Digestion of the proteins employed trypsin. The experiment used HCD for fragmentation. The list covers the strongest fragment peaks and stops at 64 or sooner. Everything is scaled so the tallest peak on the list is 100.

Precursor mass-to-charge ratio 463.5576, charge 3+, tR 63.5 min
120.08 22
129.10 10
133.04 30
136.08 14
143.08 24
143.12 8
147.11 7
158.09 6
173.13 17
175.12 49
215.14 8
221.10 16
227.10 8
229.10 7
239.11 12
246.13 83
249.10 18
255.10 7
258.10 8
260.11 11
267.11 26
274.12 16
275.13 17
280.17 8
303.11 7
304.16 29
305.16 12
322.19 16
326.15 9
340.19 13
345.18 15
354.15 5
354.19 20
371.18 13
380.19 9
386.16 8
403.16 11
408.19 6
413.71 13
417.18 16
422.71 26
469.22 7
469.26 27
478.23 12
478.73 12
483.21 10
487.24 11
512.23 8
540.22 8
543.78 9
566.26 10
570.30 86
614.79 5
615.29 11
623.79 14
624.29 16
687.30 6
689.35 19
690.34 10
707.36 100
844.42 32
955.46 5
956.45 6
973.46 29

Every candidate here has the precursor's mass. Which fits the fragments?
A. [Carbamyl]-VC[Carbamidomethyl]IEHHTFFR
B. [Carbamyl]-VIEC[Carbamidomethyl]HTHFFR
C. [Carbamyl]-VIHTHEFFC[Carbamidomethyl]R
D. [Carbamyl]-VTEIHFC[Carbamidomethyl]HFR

It's A: [Carbamyl]-VC[Carbamidomethyl]IEHHTFFR.

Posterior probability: 99%
Ion assignments:
mz,ion
120.08,Imm-F
133.04,Imm-C(cam)
143.08,b(1)
158.09,y(1)-17
175.12,y(1)
221.10,internal HT-18
239.11,internal HT
246.13,internal C[Carbamidomethyl]I-28
249.10,internal EH-18
267.11,internal EH
274.12,internal C[Carbamidomethyl]I
275.13,internal HH
303.11,b(2)
305.16,y(2)-17
322.19,y(2)
345.18,y(5)-18^2+
354.19,y(5)^2+
380.19,internal IEH
403.16,internal C[Carbamidomethyl]IE
413.71,y(6)-18^2+
422.71,y(6)^2+
469.26,y(3)
478.23,y(7)-18^2+
478.73,y(7)-18^2+ 13C
487.24,y(7)^2+
540.22,internal C[Carbamidomethyl]IEH
543.78,y(8)^2+
570.30,y(4)
614.79,y(9)-18^2+
623.79,y(9)^2+
624.29,y(9)^2+ 13C
689.35,y(5)-18
707.36,y(5)
844.42,y(6)
955.46,y(7)-18
973.46,y(7)